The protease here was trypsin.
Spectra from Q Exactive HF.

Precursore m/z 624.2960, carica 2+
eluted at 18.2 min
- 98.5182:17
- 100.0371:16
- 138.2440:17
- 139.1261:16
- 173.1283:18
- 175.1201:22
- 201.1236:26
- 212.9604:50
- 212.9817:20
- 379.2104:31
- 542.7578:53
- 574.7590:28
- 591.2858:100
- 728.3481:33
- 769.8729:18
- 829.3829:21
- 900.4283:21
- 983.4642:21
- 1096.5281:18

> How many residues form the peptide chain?
Peptide length = 11 residues.

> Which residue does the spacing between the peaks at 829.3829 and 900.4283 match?
The residue mass of alanine (A) is 71.0371, which matches the gap of 71.0454.

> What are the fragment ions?
y1 at 175.1201, y3 at 379.2104, y5 at 591.2858, y6 at 728.3481, y7 at 829.3829, y8 at 900.4283, y10^2+ at 574.7590, b2 at 201.1236, y9-CH4SO at 983.4642, y10-CH4SO^2+ at 542.7578, a2 at 173.1283

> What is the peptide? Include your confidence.
VTM[Oxidation]ATHPDGFR
ID confidence: 99%
Alternatives: none

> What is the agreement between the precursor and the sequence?
The m/z should be 624.2955 in theory, so the error is +0.8 ppm.

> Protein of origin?
Aspartate dehydrogenase domain-containing protein (ASPDH, A0AAA9RUK0), residues 310 to 320.

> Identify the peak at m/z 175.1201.
The peak at m/z 175.1201 is the ion y1, which here means the last residue (R), charge 1+.

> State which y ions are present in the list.
y1, y3, y5, y6, y7, y8 and y10.